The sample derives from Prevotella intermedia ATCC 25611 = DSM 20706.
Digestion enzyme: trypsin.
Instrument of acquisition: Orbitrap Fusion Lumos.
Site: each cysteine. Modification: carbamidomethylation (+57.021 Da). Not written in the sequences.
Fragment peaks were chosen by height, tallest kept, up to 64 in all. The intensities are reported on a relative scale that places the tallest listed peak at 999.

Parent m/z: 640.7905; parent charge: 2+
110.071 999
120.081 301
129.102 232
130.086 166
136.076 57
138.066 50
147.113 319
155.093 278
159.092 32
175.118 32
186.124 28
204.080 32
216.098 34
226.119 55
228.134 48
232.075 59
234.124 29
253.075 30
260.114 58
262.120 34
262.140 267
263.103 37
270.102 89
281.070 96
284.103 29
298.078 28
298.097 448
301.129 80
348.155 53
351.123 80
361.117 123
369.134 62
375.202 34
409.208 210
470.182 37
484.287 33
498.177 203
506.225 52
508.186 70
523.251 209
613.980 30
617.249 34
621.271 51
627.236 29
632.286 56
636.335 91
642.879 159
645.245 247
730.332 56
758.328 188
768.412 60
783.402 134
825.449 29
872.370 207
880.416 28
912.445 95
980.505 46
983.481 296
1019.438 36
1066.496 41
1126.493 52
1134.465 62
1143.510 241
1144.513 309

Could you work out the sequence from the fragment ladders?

From precursor m/z 640.7905 and charge 2+, the neutral mass comes to 1279.566 Da.

Reading from the C-terminal end, the y series starts at water plus a proton (19.018):
y1 147.113: +128.095 = K
y2 262.140: +115.027 = D
y3 409.208: +147.068 = F
y4 523.251: +114.043 = N
y5 636.335: +113.084 = L/I
y6 783.402: +147.067 = F
y7 912.445: +129.043 = E
y8 983.481: +71.036 = A
y9 1143.510: +160.029 = C(+57.02)
Last y -> MH+ (whole peptide): 137.06 = H

b ions read from the N-terminal end; the starting point is a proton (1.007):
b2 298.097: +297.090 = maybe C(+57.02) + H; order not shown
b3 369.134: +71.037 = A
b4 498.177: +129.043 = E
b5 645.245: +147.068 = F
b6 758.328: +113.083 = L/I
b7 872.370: +114.042 = N
b8 1019.438: +147.068 = F
b9 1134.465: +115.027 = D
Interval from the last b ion to the full peptide (MH+ less H2O): 128.10 = K

Match: HCAEFLNFDK, calculated mass 1279.566 Da. Telling L from I takes more than these masses.

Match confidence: 99%
Ion assignments: y1 +K at 147.113, y2 +D at 262.140, y3 +F at 409.208, y4 +N at 523.251, y5 +L at 636.335, y6 +F at 783.402, y7 +E at 912.445, y8 +A at 983.481, y9 +C at 1143.510, b2 +HC at 298.097, b3 +A at 369.134, b4 +E at 498.177, b5 +F at 645.245, b6 +L at 758.328, b7 +N at 872.370, b8 +F at 1019.438, b9 +D at 1134.465, y1-H2O at 129.102, y1-NH3 at 130.086, y4-NH3 at 506.225, y9-NH3 at 1126.493, b3-H2O at 351.123, b5-H2O at 627.236, a2 at 270.102, a4 at 470.182, a5 at 617.249, a6 at 730.332, internal CA-CO at 204.080, internal LN at 228.134, internal CA at 232.075, internal NF-CO at 234.124, internal NF at 262.120, internal FD at 263.103, internal AEF at 348.155, internal CAE at 361.117, internal FLN at 375.202, internal CAEF at 508.186, H immonium at 110.071, F immonium at 120.081, y9 isotope at 1144.513